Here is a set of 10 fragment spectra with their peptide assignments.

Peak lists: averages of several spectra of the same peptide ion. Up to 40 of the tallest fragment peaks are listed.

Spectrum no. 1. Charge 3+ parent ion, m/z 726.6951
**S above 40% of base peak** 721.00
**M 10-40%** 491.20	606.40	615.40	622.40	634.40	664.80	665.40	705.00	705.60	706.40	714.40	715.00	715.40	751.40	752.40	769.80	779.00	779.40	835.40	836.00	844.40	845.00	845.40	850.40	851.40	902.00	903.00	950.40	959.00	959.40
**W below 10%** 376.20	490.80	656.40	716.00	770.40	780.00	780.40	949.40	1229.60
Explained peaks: 376.20 y3 +NSR, 491.20 y4 +D, 622.40 y5 +M, 751.40 y6 +E, 850.40 y7 +V, 949.40 y8 +V, 1229.60 b11, 615.40 b11 2+, 664.80 b12 2+ +V, 714.40 b13 2+ +V, 779.00 b14 2+ +E, 844.40 b15 2+ +M, 902.00 b16 2+ +D, 959.00 b17 2+ +N, 606.40 b11-H2O 2+, 705.60 b13-H2O 2+, 721.00 parent-H2O 3+, 752.40 y6 M+1, 851.40 y7 M+1
Proposed sequence: ELQSQIKDTSVVVEMDNSR
Match confidence: 90%
Mods: none
Elemental formula: C89H152N26O35S
Matched intensity: 57%

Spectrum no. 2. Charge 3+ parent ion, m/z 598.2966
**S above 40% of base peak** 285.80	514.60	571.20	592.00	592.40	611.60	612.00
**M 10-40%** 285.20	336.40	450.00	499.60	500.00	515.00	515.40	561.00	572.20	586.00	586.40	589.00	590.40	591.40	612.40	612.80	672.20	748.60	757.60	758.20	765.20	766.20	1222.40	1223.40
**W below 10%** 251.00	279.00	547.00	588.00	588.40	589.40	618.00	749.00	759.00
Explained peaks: 571.20 y5, 672.20 y6 +T, 450.00 y8 2+ +NL, 514.60 y9 2+ +E, 588.00 y10 2+ +F, 757.60 y13 2+ +PEL, 279.00 b2 +DY, 618.00 b5 +PEL, 765.20 b6 +F, 561.00 b9 2+ +ENL, 1222.40 b10 +T, 611.60 b10 2+, 749.00 y13-H2O 2+, 251.00 a2, 592.40 parent-H2O 3+, 572.20 y5 M+1, 766.20 b6 M+1, 1223.40 b10 M+1
Proposed sequence: DYPELFENLTPEAVR
Match confidence: 90%
Mods: none
Elemental formula: C81H121N19O27
Matched intensity: 54%

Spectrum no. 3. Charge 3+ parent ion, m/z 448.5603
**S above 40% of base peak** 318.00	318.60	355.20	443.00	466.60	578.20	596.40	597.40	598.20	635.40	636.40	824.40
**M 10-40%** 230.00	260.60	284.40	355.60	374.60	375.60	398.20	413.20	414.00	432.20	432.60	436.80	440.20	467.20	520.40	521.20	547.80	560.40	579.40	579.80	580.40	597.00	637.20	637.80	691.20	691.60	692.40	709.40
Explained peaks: 520.40 y5, 635.40 y6 +D, 318.60 y6 2+, 374.60 y7 2+ +L, 596.40 b5, 709.40 b6 +L, 355.20 b6 2+, 824.40 b7 +D, 413.20 b7 2+, 432.20 y4-NH3, 443.00 parent-H2O 3+
Proposed sequence: FTFSLLDAMNGK
Match confidence: 90%
Mods: none
Elemental formula: C61H94N14O18S
Matched intensity: 41%

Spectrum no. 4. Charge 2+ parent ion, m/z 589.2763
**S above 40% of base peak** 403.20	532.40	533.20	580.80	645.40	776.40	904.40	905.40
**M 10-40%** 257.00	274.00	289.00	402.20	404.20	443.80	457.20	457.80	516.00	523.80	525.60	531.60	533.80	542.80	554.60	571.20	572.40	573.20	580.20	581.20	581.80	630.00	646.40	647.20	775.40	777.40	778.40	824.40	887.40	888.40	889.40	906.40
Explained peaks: 403.20 y3 +NNR, 532.40 y4 +E, 645.40 y5 +L, 776.40 y6 +M, 904.40 y7 +Q, 274.00 b2 +IC(+57.02), 402.20 b3 +Q, 775.40 b6 +MLE, 889.40 b7 +N, 887.40 y7-NH3, 580.20 parent-H2O 2+, 404.20 y3 M+1, 777.40 y6 M+1, 905.40 y7 M+1
Proposed sequence: IC(+57.02)QMLENNR
Match confidence: 99%
Mods: carbamidomethylation on C2
Elemental formula: C46H80N16O16S2
Matched intensity: 51%

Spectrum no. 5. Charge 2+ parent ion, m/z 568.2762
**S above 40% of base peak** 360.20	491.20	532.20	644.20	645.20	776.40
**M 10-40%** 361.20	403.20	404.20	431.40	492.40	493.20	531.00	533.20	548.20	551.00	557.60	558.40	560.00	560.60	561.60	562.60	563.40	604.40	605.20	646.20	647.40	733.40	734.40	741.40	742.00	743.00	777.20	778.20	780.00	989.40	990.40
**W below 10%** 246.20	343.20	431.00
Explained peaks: 246.20 y2 +VK, 360.20 y3 +N, 491.20 y4 +M, 604.40 y5 +L, 733.40 y6 +E, 431.40 y7 2+ +Q, 403.20 b3 +E(-18.01)YQ, 532.20 b4 +E, 645.20 b5 +L, 776.40 b6 +M, 989.40 b8 +NV, 343.20 y3-NH3, 361.20 y3 M+1, 492.40 y4 M+1, 533.20 b4 M+1, 646.20 b5 M+1, 990.40 b8 M+1
Proposed sequence: E(-18.01)YQELMNVK
Match confidence: 99%
Mods: cyclisation to pyroglutamate on E1
Elemental formula: C50H78N12O16S
Matched intensity: 60%

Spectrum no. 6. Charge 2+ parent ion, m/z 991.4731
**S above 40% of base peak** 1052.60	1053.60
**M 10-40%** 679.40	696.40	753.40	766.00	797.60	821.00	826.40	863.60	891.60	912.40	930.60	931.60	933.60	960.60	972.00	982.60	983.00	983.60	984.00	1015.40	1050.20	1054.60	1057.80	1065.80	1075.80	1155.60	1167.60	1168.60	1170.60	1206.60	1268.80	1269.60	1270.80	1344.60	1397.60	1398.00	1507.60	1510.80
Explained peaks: 679.40 y6, 826.40 y7 +F, 1052.60 y9 +PE, 1167.60 y10 +D, 1268.80 y11 +T, 1397.60 y12 +E, 1510.80 y13 +L, 930.60 b9, 1507.60 b14, 696.40 b7-H2O, 797.60 b8-H2O, 912.40 b9-H2O, 982.60 parent-H2O 2+, 931.60 b9 M+1, 1053.60 y9 M+1, 1168.60 y10 M+1
Proposed sequence: AVSDVLETDPEFGFEQAK
Match confidence: 90%
Mods: none
Elemental formula: C88H132N20O32
Matched intensity: 50%

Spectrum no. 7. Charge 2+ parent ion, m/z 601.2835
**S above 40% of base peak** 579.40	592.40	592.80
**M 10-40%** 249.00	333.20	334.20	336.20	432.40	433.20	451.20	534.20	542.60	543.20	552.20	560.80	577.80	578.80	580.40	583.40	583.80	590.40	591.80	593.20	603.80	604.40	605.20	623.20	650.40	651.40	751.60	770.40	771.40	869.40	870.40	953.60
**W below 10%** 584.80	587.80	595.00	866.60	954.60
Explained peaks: 333.20 y3 +ASR, 432.40 y4 +V, 579.40 y5 +F, 650.40 y6 +A, 751.60 y7 +T, 866.60 y8 +D, 953.60 y9 +S, 336.20 b3 +Q(-17.03)HS, 451.20 b4 +D, 552.20 b5 +T, 623.20 b6 +A, 770.40 b7 +F, 869.40 b8 +V, 534.20 b5-H2O, 592.40 parent-H2O 2+, 580.40 y5 M+1, 651.40 y6 M+1, 771.40 b7 M+1, 870.40 b8 M+1, 954.60 y9 M+1
Proposed sequence: Q(-17.03)HSDTAFVASR
Match confidence: 99%
Mods: cyclisation to pyroglutamate on Q1
Elemental formula: C51H76N16O18
Matched intensity: 56%

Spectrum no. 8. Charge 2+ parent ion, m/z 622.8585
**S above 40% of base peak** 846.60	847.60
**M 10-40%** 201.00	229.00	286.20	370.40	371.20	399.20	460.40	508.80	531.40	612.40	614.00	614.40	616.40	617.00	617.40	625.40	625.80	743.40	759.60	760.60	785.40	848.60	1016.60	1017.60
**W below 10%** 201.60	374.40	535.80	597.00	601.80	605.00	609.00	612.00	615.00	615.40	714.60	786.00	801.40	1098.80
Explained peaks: 460.40 y4, 531.40 y5 +A, 759.60 y7 +DL, 846.60 y8 +S, 1016.60 y10 +GI, 508.80 y10 2+, 286.20 b3 +DLG, 399.20 b4 +I, 785.40 b8, 371.20 a4 or y7-H2O 2+, 614.00 parent-H2O 2+, 847.60 y8 M+1, 1017.60 y10 M+1
Proposed sequence: DLGISDLASILK
Match confidence: 99%
Mods: none
Elemental formula: C55H97N13O19
Matched intensity: 55%

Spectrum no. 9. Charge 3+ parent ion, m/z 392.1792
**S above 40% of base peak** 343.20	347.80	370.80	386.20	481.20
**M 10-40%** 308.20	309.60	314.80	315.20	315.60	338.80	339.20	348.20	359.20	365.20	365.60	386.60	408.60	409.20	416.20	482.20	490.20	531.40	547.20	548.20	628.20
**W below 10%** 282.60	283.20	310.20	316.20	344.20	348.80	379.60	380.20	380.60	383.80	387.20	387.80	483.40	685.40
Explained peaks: 310.20 y2 +YK, 481.20 y4 +GN, 628.20 y5 +M(+15.99), 314.80 y5 2+, 685.40 y6 +G, 343.20 y6 2+, 408.60 y7 2+ +M, 359.20 b3 +KTE, 490.20 b4 +M, 547.20 b5 +G, 347.80 b6 2+ +M(+15.99), 338.80 b6-H2O 2+, 386.20 parent-H2O 3+, 482.20 y4 M+1, 548.20 b5 M+1
Proposed sequence: KTEMGM(+15.99)GNYK
Match confidence: 98%
Mods: oxidation on M6
Elemental formula: C48H79N13O17S2
Matched intensity: 58%

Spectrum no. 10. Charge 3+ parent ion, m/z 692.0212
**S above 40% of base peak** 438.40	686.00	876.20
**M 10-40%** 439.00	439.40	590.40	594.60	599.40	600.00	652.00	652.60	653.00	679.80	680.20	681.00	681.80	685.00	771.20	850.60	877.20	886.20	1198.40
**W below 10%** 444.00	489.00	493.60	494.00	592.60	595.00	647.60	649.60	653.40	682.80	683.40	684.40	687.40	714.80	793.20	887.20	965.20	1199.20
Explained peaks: 876.20 y8, 438.40 y8 2+, 594.60 y11 2+ +PSQ, 652.00 y12 2+ +D, 793.20 y15 2+ +PNA, 850.60 y16 2+ +D, 489.00 b4, 771.20 b7 +PNA, 886.20 b8 +D, 1198.40 b11 +PSQ, 600.00 b11 2+, 493.60 y9-H2O 2+, 965.20 b9-H2O, 686.00 parent-H2O 3+, 877.20 y8 M+1, 887.20 b8 M+1
Proposed sequence: FLLDPNADPSQPTTPLGYK
Match confidence: 90%
Mods: none
Elemental formula: C95H144N22O30
Matched intensity: 62%

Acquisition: The sample material stems from Danio rerio. Method used for fragmentation: CID. MS2 resolution: low (0.5 m/z tolerance).